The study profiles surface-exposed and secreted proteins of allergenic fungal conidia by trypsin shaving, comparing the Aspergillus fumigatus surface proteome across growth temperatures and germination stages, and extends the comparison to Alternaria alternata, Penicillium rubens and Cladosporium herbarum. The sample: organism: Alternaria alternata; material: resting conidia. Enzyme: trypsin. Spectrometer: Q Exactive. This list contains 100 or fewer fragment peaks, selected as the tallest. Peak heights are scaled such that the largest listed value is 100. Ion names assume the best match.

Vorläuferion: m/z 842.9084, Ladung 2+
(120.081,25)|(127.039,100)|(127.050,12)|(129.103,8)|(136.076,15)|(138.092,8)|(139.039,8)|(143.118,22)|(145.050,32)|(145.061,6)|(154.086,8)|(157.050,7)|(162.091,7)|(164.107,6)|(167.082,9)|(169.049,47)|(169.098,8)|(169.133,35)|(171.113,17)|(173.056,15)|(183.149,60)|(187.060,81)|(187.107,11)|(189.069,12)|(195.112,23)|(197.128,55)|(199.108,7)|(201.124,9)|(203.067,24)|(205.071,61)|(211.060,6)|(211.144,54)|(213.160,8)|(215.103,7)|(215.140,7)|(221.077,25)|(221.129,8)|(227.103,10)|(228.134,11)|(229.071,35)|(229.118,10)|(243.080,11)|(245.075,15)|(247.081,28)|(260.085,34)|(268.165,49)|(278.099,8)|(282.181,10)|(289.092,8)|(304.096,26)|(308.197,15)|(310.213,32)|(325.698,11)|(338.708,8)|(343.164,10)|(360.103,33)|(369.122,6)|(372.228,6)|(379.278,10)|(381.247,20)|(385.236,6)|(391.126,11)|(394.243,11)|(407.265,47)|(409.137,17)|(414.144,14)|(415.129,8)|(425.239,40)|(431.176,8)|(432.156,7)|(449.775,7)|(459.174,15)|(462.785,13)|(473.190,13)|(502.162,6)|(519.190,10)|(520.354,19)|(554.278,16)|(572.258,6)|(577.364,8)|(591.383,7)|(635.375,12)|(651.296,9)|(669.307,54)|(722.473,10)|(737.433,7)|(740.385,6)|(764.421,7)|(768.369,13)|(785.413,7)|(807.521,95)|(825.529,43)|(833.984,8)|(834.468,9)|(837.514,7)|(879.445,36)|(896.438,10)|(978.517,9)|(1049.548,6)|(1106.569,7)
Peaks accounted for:
143.118 a2
171.113 b2
203.067 y2-H2O
221.077 y2
260.085 y3-H2O
268.165 b3
278.099 y3
381.247 b4
391.126 y4-H2O
409.137 y4
519.190 y5-H2O
577.364 b6
1049.548 b10
First choice: AVPLPVIDEDVQMGDS
Estimated confidence: 90%
Modified residues: none
Theoretical neutral mass: 1683.8026 Da
Explained intensity: 13%
Backbone bonds with an ion: 8 of 15
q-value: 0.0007
From protein: Ubiquitin carboxyl-terminal hydrolase (AA0117_g7611, A0A177E010)
Protein positions: 569-584
Measured neutral mass: 1683.802 Da